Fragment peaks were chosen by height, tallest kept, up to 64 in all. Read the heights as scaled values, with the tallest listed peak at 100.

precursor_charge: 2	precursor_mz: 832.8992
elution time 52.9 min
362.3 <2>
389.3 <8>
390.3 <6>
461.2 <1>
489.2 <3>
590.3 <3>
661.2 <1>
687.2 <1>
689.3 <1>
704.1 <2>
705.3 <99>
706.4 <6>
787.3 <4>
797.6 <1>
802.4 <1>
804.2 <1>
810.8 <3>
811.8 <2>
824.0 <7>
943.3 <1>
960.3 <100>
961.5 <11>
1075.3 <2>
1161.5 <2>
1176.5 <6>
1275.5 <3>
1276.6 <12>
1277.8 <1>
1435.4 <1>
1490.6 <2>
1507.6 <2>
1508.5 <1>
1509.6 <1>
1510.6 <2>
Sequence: (+229.16)-C(+57.02)VTDPC(+57.02)QADTIR
Estimated probability: 0.99
Could also be: nothing close
PTMs: a TMT 6/10/11-plex tag on the N-terminus, carbamidomethylation on C1 and carbamidomethylation on C6; Formula: C64[13C]4H114N19[15N]O24S2; Theoretical neutral mass: 1663.7861 Da; Backbone bonds with an ion: 6 of 11; Taxon: Mus musculus; Neutral mass: 1663.784 Da
Annotation:
y(3)	389.3
b(2)	489.2
b(3)	590.3
b(4)	705.3
b(4)+i	706.4
parent-18(2+)	824.0
y(8)	960.3
y(8)+i	961.5
b(8)	1161.5
y(10)	1176.5
y(11)	1275.5
b(9)	1276.6

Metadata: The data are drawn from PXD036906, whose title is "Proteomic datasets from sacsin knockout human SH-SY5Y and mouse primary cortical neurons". Material from Mus musculus was analysed. Proteins were proteolysed with trypsin. Fragmentation method: CID. Fragment tolerance: 0.5 m/z.